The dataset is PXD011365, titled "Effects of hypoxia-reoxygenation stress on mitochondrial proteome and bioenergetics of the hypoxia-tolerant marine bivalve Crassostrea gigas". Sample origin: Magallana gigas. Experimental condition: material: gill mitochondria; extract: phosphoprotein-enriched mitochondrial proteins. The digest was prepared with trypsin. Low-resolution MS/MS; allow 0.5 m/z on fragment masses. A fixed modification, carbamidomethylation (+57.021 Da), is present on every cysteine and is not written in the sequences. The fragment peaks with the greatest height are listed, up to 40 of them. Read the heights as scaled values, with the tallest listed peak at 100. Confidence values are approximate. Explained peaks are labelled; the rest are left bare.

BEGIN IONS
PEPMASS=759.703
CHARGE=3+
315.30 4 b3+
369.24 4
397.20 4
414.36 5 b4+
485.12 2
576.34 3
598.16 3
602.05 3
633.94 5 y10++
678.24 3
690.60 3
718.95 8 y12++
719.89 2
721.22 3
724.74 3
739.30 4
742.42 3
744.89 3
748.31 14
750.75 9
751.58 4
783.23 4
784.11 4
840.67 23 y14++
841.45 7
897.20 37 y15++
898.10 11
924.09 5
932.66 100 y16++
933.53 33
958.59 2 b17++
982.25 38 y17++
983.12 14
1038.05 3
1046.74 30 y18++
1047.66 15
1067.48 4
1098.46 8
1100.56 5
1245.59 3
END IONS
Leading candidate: ANEVALNEGLDRDEFLESQK
Reliability: very strong, 99%
Next best: none
Mods: none
Elemental formula: C96H153N27O37
Share of listed intensity explained: 58%
Precursor neutral mass: 2276.087 Da
Order taken from the database: A1-N2, N7-E8, G9-L10, D11-E17, S18-K20